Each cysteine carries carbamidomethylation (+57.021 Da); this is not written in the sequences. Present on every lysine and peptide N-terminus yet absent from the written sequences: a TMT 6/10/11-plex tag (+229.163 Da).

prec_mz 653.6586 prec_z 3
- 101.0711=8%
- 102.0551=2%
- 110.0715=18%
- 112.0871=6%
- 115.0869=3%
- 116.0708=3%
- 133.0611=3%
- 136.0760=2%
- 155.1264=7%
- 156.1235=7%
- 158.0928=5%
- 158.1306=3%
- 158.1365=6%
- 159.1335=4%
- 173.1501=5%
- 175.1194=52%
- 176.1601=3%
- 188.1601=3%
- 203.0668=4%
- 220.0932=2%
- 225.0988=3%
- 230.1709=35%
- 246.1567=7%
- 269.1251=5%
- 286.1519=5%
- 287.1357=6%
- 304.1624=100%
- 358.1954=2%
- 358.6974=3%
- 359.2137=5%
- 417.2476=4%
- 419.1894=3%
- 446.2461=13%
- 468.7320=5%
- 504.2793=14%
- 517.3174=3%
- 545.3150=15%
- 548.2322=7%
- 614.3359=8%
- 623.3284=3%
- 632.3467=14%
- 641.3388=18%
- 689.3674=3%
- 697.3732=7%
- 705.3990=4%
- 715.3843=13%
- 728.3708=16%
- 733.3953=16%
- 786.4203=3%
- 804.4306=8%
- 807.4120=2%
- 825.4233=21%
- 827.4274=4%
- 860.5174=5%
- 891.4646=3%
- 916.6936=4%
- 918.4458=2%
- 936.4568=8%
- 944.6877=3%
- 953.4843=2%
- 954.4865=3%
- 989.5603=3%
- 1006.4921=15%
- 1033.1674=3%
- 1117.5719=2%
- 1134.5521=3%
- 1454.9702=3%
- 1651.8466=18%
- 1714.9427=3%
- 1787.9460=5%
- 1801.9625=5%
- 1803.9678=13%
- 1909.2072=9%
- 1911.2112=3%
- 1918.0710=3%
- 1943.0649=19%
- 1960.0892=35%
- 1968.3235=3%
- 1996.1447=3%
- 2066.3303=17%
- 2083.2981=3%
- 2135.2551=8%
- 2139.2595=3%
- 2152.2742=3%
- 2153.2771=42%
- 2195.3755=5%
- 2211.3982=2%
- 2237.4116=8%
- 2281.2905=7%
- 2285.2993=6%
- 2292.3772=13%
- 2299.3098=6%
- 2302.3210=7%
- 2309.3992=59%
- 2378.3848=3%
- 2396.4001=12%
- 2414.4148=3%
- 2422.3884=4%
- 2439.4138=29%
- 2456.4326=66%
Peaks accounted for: 304.1624 (y2), 175.1194 (y1), 230.1709 (intact tag), 825.4233 (y7), 641.3388 (y5), 110.0715 (Imm-H), 733.3953 (b5), 728.3708 (y6), 1006.4921 (b8), 545.3150 (b3), 632.3467 (b4), 504.2793 (y4), 446.2461 (b2), 715.3843 (b5-H2O), 936.4568 (y8-NH3), 804.4306 (b6), 614.3359 (b4-H2O), 101.0711 (Imm-Q), 112.0871 (Imm-R-NH3), 287.1357 (y2-NH3), 158.0928 (y1-NH3), 359.2137 (b1), 286.1519 (y2-H2O), 468.7320 (y8-NH3 2+), 417.2476 (y3), 705.3990 (a5), 517.3174 (a3), 786.4203 (b6-H2O), 891.4646 (b7), 623.3284 (y5-H2O), 1134.5521 (b9), 954.4865 (y8 isotope), 807.4120 (y7-H2O), 102.0551 (Imm-E), 953.4843 (y8)
Call: ESVSTASDQPSHSLER
Match confidence: 99%
Explained intensity: 46%
Taxon: Homo sapiens
Measured neutral mass: 1957.954 Da

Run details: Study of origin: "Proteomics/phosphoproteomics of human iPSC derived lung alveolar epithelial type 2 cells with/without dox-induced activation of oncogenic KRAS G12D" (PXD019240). The origin of the sample is Homo sapiens. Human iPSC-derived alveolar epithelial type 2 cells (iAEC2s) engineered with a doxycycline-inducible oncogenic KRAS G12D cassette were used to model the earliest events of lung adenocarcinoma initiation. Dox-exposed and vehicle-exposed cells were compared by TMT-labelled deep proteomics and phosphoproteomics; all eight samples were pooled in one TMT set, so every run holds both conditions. Conditions of this sample: strain: iPSC line with NKX2-1 GFP and SFTPC tdTomato reporters; material: iPSC-derived alveolar epithelial type 2 cells; genotype: doxycycline-inducible KRAS G12D in AAVS1; extract: whole proteome; tmt mix: doxycycline vs vehicle. Protein digestion was performed with trypsin. These spectra were measured on Q Exactive HF-X. The software merged each recognised isotope cluster into one peak at charge 1.